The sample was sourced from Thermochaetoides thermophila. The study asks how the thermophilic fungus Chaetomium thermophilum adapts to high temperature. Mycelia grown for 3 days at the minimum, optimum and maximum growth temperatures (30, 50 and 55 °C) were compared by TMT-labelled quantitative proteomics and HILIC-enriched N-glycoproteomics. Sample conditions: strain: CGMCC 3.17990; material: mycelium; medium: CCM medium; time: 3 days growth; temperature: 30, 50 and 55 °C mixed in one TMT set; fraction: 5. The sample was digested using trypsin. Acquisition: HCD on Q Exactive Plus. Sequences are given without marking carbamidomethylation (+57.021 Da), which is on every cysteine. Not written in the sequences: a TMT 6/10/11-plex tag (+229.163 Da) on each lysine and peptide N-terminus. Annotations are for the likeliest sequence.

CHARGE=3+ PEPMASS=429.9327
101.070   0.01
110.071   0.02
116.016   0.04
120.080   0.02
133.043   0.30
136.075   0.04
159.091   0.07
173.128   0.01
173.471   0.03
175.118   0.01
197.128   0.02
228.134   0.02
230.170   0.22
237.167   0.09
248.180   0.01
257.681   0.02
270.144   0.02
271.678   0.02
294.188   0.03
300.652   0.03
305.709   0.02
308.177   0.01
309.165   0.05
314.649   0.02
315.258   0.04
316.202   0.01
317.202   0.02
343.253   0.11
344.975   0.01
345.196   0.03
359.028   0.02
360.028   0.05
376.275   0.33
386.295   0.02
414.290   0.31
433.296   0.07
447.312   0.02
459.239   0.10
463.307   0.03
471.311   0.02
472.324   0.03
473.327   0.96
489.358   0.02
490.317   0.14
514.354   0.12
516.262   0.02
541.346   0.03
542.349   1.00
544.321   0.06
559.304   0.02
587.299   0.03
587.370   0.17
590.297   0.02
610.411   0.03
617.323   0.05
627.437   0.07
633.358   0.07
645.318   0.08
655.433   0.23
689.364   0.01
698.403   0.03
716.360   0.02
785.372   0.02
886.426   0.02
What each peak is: y1 +K (376.275), y2 +P (473.327), y2++ (237.167), y3 +C (633.358), b1 +L (343.253), b2 +A (414.290), b3 +Q (542.349), b4 +I (655.433), a1 (315.258), a2 (386.295), a3 (514.354), a4 (627.437), immonium Q (101.070), immonium C(cam) (133.043), whole tag (230.170)
Top candidate: LAQICPK [99%]
Modifications: only the fixed ones
Molecular formula: C52[13C]8H104N12[15N]2O14S
Monoisotopic mass: 1286.7786 Da
Error: -1.8 ppm
Backbone bonds with an ion: 6 of 6
From protein: 3-hydroxybutyryl-CoA dehydrogenase-like protein (CTHT_0029120, G0S824)
Position in protein: 131-137
Observed mass: 1286.776 Da
Stretches of unproven order: none